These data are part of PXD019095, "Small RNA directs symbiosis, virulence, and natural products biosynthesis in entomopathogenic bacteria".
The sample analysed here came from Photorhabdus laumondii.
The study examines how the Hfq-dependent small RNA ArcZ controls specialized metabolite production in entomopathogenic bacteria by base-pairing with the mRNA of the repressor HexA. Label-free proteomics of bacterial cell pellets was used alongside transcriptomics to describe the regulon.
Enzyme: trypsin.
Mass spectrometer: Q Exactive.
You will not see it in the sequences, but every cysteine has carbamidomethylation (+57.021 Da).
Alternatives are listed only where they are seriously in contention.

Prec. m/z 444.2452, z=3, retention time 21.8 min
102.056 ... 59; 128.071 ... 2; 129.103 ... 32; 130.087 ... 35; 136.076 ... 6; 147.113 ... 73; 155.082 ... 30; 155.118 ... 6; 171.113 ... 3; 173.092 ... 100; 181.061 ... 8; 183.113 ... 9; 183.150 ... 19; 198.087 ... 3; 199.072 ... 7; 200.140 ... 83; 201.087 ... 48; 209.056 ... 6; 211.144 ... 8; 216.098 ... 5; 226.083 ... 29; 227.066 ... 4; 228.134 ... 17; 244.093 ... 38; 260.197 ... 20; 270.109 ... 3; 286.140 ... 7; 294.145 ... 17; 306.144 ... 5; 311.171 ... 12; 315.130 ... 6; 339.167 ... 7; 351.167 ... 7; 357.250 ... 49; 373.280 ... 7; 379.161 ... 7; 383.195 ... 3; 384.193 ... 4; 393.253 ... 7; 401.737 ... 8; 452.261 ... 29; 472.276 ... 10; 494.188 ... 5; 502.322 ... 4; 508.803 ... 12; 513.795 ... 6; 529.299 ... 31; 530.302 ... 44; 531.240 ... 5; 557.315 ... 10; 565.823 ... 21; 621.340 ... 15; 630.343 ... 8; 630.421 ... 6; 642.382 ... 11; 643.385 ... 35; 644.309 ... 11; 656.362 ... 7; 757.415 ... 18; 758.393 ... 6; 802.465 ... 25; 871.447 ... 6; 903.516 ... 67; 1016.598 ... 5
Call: AENITGDKEILK (0.99)
Modifications: none
Explained intensity: 58%
Protein match: Protein YebF (yebF, Q7N3M3)
Species: Photorhabdus laumondii
Precursor neutral mass: 1329.714 Da
Stretches of unproven order: G6-D7
Ions assigned: a2 at 173.09 | internal NI-CO at 200.14 | y1 at 147.11 | y8 at 903.52 | Imm-E at 102.06 | b2 at 201.09 | y1-NH3 at 130.09 | y1-H2O at 129.10 | y8++ at 452.26 | y7 at 802.47 | y10++ at 565.82 | y2 at 260.20 | internal NI at 228.13 | y11-H2O++ at 621.34 | y9++ at 508.80 | y10-NH3++ at 557.32 | y7++ at 401.74 | y11++ at 630.34 | y3 at 373.28 | b3 at 315.13 | y5 at 630.42 | y9 at 1016.60 | y4 at 502.32
Likely also present: ENLGDPIK (2+, m/z 443.24): b2 at 244.09 | y3 at 357.25 | y4 at 472.28 | y5 at 529.30 | y6 at 642.38